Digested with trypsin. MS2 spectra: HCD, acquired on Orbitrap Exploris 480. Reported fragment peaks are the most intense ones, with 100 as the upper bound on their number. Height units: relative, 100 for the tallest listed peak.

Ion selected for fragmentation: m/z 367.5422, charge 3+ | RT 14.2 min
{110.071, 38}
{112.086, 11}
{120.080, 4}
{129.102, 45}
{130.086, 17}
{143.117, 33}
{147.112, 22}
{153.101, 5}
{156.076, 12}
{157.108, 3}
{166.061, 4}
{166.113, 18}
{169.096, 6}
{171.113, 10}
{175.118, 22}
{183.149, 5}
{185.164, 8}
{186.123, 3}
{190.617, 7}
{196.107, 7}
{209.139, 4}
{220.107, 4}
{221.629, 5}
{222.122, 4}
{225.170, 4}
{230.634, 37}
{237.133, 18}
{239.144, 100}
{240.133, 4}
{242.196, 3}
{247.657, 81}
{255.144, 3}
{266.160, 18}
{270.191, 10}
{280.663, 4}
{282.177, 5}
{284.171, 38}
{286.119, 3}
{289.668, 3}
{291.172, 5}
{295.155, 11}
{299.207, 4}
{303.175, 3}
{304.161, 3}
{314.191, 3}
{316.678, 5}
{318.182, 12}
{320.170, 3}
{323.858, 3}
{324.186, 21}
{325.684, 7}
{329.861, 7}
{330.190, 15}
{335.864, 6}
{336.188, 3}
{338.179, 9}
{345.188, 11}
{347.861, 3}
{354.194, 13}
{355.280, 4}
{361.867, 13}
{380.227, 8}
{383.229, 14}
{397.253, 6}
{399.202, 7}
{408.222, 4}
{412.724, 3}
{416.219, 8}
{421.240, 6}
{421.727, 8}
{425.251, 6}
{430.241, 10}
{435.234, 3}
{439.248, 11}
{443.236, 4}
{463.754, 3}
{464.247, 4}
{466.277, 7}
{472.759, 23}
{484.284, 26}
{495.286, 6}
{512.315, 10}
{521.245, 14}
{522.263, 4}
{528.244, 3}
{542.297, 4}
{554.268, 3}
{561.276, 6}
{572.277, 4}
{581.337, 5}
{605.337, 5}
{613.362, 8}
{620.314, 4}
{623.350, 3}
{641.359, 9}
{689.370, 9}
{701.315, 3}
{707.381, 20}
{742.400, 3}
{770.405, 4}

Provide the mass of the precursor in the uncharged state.
In daltons, 1099.605, from (m/z − 1.00728) × 3.

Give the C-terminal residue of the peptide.
Arginine, R.

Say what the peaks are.
y1 +R = 175.118, y2(2+) +R = 166.113, y3(2+) +E = 230.634, y4(2+) +E = 295.155, y6(2+) +LE = 416.219, y7(2+) +L = 472.759, b2 +RL = 270.191, b4 +LE = 512.315, b5 +E = 641.359, b6 +E = 770.405, b7(2+) +R = 463.754, y1-H2O = 157.108, y2-NH3 = 314.191, y3-NH3 = 443.236, y3-H2O(2+) = 221.629, y3-NH3(2+) = 222.122, y4-NH3 = 572.277, y5-NH3 = 701.315, y7-NH3(2+) = 464.247, b4-NH3 = 495.286, b4-H2O(2+) = 247.657, b5-H2O = 623.350, a2 = 242.196, a3 = 355.280, a5 = 613.362, prec-NH3(3+) = 361.867, Imm-R-NH3 = 112.086

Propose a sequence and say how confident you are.
RLLEEERR - secure, 99%

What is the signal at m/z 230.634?
The signal at m/z 230.634 is annotated y3(2+): the last 3 residues (ERR), charge 2+.

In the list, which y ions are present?
y1, y2, y3, y4, y6 and y7.